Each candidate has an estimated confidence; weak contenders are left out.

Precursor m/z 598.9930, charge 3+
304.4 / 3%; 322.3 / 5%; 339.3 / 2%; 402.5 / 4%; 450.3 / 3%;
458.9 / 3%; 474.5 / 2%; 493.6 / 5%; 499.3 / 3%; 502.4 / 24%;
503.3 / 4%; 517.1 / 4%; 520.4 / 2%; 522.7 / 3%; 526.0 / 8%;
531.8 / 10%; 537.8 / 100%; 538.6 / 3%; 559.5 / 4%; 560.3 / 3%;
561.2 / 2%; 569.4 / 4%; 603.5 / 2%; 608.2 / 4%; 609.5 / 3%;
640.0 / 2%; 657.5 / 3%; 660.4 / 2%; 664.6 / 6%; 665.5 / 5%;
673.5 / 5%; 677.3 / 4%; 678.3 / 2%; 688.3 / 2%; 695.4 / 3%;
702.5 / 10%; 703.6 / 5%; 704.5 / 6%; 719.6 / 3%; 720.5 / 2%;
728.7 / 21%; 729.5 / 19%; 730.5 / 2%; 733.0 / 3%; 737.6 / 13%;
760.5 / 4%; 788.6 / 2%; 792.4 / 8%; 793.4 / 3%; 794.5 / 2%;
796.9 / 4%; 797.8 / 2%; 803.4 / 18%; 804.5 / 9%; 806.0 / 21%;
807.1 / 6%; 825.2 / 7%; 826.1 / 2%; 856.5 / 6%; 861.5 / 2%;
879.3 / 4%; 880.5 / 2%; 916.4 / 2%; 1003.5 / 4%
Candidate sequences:
  ALHQQVDSLTK(cam)QIEK: probable
PTMs: carbamidomethylation on K11; Formula: C77H131N23O26; Monoisotopic mass: 1793.9636 Da; Precursor error: -3.6 ppm; Explained intensity: 65%; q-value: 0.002; Source protein: Polyhydroxyalkanoate granule-associated protein GA2 (PP_5007, Q88D21); Position in protein: 116-130; Neutral mass: 1793.957 Da; Residues the ladder does not order: A1-L2, K11-I13, E14-K15
Annotation: y13+++ at 537.8, y8++ at 502.4, y12-H2O++ or y12-NH3++ at 728.7, y13++ at 806.0, y6 at 803.4, y12++ at 737.6, y5 at 702.5, y13-H2O+++ at 531.8, y6 13C at 804.5, b7 at 792.4, y5 13C at 703.6, b3 at 322.3, y11++ at 673.5, b6 at 677.3, b8 at 879.3, b13++ at 760.5, y8 at 1003.5, b7 13C at 793.4, y7++ at 458.9, b4 at 450.3, y10++ at 609.5, y4-H2O at 499.3, b8 13C at 880.5, b6 13C at 678.3

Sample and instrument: The sample was obtained from Pseudomonas putida KT2440. The sample: strain: KT2440; material: soluble cell lysate, Ni-Sepharose eluate; treatment: His6-PhaF bait pull-down; medium: M63 nitrogen-limited minimal medium with 15 mM sodium octanoate; time: 24 hours; extract: Ni-Sepharose affinity elution. Proteolysis: trypsin. Spectra from LTQ Orbitrap Velos, fragmentation method CID. The fragment scans are low resolution (about ±0.5 m/z).